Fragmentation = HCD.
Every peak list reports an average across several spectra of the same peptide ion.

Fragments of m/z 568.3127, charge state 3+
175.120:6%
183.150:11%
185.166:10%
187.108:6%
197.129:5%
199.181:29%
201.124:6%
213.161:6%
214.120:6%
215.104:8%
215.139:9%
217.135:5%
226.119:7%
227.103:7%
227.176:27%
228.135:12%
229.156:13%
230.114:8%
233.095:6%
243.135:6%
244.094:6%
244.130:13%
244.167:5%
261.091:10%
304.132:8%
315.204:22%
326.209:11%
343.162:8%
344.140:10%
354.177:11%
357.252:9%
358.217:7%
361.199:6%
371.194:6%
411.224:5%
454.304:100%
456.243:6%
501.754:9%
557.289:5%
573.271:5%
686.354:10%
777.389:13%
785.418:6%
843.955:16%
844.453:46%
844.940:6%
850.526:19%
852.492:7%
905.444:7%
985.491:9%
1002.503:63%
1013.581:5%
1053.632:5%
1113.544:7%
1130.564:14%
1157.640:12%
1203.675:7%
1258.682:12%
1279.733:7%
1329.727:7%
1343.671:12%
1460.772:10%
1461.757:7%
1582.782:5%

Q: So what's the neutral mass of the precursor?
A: The m/z less the proton mass (1.00728), all multiplied by 3, is 1701.916 Da.

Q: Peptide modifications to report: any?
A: Yes, oxidation on M3.

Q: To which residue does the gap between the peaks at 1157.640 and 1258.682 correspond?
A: Observed 101.042, residue mass 101.048, matched to threonine (T).

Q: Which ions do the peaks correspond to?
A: [(357.252, "y3 +PIK"), (454.304, "y4 +P"), (850.526, "y7 +PWI"), (1013.581, "y8 +Y"), (1157.640, "y10 +GS"), (1258.682, "y11 +T"), (1329.727, "y12 +A"), (227.176, "b2 +LI"), (199.181, "a2"), (230.114, "internal ATG")]

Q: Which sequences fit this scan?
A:
1. LIM(ox)ATGSYPWIPPIK [high, 99%]